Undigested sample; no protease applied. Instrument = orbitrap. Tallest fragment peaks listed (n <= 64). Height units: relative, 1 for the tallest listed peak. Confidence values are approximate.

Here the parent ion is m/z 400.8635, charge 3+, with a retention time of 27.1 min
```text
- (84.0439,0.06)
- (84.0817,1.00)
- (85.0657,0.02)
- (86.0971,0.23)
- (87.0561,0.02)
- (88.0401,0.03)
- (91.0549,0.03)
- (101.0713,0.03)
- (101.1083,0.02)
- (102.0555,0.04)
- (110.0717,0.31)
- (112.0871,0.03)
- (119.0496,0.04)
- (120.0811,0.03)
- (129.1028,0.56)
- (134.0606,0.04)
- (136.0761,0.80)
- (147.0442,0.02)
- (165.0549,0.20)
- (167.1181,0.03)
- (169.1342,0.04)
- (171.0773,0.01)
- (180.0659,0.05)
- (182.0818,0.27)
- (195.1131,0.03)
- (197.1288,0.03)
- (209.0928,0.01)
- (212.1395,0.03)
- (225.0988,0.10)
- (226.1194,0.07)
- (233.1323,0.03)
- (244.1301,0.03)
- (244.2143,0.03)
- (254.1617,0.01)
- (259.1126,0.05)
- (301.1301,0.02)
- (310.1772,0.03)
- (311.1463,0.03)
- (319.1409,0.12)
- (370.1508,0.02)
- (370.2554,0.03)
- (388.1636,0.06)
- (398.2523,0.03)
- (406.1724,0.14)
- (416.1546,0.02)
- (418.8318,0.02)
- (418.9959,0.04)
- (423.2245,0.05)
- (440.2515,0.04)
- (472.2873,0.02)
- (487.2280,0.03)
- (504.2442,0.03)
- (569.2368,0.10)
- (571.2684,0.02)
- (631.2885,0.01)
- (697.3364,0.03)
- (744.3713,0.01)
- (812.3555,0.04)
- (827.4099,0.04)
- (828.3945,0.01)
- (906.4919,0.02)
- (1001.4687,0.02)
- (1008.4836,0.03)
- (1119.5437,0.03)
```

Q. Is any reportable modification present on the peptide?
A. Yes - oxidation on M2.

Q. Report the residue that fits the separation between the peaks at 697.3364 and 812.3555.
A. Gap 115.0191: aspartate (D), residue mass 115.0269.

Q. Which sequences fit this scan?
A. KM[Oxidation]LDKYSHY [very high, 99%]

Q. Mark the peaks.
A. 182.0818: y1; 319.1409: y2; 406.1724: y3; 569.2368: y4; 697.3364: y5; 812.3555: y6; 195.1131: b3^2; 504.2442: b4; 301.1301: y2-H2O; 388.1636: y3-H2O; 1008.4836: y8-CH4SO; 212.1395: b2-CH4SO; 259.1126: b2-NH3; 440.2515: b4-CH4SO; 487.2280: b4-NH3; 101.1083: a1; 225.0988: SH internal; 244.1301: DK internal; 84.0817: Imm-K-NH3; 86.0971: Imm-L/I; 88.0401: Imm-D; 110.0717: Imm-H; 136.0761: Imm-Y

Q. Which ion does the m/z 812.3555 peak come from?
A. Assignment for m/z 812.3555: y6, i.e. the last 6 residues (DKYSHY), charge 1+.

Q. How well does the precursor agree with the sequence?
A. Theoretical m/z = 400.8621, thus error = +3.5 ppm.

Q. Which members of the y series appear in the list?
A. y1, y2, y3, y4, y5 and y6.

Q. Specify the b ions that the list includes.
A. b3 and b4.